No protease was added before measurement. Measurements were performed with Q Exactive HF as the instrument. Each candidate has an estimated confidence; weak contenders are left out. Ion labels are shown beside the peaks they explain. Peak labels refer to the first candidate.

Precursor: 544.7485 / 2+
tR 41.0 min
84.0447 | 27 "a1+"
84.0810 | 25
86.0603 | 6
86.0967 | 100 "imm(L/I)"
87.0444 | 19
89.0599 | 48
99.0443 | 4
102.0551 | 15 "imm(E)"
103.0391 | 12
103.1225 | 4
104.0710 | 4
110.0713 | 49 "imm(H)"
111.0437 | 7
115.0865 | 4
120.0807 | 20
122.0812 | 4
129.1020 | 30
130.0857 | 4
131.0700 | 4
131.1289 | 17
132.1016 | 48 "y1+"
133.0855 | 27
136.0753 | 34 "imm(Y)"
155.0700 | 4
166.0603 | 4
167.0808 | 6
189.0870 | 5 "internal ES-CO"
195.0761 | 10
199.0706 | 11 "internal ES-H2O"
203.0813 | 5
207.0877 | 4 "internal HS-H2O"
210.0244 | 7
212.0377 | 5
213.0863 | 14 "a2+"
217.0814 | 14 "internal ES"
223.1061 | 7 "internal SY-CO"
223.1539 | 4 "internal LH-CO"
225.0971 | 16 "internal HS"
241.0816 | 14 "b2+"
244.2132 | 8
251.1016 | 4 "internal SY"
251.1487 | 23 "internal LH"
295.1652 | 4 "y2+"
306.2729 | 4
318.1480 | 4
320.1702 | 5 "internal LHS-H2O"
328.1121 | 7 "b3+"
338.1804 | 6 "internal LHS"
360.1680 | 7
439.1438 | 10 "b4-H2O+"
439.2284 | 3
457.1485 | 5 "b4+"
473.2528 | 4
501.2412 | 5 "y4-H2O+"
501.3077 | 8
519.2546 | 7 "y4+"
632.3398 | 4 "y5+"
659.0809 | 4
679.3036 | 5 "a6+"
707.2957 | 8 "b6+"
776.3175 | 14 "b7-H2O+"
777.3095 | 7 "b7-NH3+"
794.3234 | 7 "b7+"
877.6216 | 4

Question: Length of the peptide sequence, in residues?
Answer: It has 9 residues.

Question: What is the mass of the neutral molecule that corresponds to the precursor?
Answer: 1087.482 Da, obtained as 2 × (m/z − 1.00728).

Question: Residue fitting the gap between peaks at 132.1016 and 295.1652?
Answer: gap=163.0636; residue=tyrosine (Y); residue mass=163.0633

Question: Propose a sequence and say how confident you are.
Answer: (pyro)-QESELHSYL (prob. 0.99)

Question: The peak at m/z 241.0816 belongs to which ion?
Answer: m/z 241.0816 is b2+: the first 2 residues (QE), charge 1+.